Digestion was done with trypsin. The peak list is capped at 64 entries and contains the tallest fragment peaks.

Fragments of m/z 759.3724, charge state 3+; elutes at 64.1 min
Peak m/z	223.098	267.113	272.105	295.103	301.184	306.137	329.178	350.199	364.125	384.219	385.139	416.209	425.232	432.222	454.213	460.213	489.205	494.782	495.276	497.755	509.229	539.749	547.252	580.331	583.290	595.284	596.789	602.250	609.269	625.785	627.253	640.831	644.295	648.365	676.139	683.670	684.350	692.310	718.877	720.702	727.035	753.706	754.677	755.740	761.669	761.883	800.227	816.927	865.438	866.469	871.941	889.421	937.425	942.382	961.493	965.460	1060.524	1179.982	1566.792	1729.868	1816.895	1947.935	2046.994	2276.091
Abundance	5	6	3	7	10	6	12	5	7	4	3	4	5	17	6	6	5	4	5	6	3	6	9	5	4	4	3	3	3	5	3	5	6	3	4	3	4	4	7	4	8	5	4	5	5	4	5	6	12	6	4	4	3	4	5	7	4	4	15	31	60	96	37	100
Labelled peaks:
ion	m/z
y6	648.365
y9++ +KPD	494.782
y14	1566.792
y15 +Y	1729.868
y15++	865.438
y16 +S	1816.895
y17 +M	1947.935
y18 +V	2046.994
b4	329.178
b6 +MS	547.252
y17-H2O++	965.460
b7-H2O	692.310
a4	301.184
parent-NH3+++	753.706
Rank 1: TGAVMSYMNYGIKPDIVSMAK (0.90)
Modifications: none
Calculated mass: 2275.1051 Da
Cleavages seen: 7 of 20
Observed mass: 2275.095 Da
Stretches of unproven order: T1-A3, M8-I12, K13-D15, I16-K21